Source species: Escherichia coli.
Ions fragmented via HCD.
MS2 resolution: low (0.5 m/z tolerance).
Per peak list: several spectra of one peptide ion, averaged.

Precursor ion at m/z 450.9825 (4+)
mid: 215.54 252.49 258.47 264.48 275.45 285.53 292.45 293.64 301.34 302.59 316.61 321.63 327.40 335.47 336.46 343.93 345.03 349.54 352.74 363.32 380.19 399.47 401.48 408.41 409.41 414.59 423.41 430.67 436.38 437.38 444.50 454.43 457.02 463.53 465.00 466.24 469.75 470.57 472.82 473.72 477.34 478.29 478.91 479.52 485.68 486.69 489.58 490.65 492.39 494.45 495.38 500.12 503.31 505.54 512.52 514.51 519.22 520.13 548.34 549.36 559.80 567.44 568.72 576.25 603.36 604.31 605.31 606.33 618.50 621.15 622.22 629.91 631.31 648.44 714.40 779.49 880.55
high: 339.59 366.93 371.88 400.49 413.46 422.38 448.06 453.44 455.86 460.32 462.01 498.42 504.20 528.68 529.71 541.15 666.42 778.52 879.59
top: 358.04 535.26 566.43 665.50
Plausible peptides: {"YQGGHNAGHTL[Label:13C(6)]VINGEK": 0.90}
Mods: a heavy SILAC label on L11
Formula: C71[13C]6H119N25O25
Calculated monoisotopic mass: 1799.9010 Da
Backbone bonds with an ion: 4 of 16
Protein: Adenylosuccinate synthetase (purA, P0A7D4)
Protein's organism: Escherichia coli
Order not fixed by the main ion series: Y1-H5, N6-G8, L11-K17
Fragment ions: 778.52 [y7+]; 879.59 [y8+]; 339.59 [y9+++]; 629.91 [y12++]; 512.52 [b10++]; 779.49 [y7+ iso1]; 880.55 [y8+ iso1]